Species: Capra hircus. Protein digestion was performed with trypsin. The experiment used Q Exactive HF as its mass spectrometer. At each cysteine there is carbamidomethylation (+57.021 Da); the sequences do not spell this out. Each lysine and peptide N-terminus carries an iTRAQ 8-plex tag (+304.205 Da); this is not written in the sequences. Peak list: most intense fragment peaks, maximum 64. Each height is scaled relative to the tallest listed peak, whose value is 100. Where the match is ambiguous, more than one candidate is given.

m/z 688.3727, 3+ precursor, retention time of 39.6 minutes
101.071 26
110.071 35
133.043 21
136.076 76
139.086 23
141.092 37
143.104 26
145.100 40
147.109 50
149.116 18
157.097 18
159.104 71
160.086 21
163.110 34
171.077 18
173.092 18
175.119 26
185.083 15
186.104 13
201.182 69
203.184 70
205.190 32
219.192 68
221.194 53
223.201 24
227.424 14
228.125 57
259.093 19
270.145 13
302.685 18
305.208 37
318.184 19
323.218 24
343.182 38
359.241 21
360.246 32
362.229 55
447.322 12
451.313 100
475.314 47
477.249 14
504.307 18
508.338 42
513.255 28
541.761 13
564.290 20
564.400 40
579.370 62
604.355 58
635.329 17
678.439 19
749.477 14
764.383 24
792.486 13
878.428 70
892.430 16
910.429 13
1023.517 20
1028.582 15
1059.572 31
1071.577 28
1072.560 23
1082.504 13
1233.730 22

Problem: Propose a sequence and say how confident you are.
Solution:
  GLECNFGASSTALK, confident

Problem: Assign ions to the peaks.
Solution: y1 (451.313), y2 (564.400), b1 (362.229), b2 (475.314), b3 (604.355), b4 (764.383), b5 (878.428), b7 (1082.504), a2 (447.322), imm C(cam) (133.043), tag ion (305.208)

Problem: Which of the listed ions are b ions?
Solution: b1, b2, b3, b4, b5 and b7.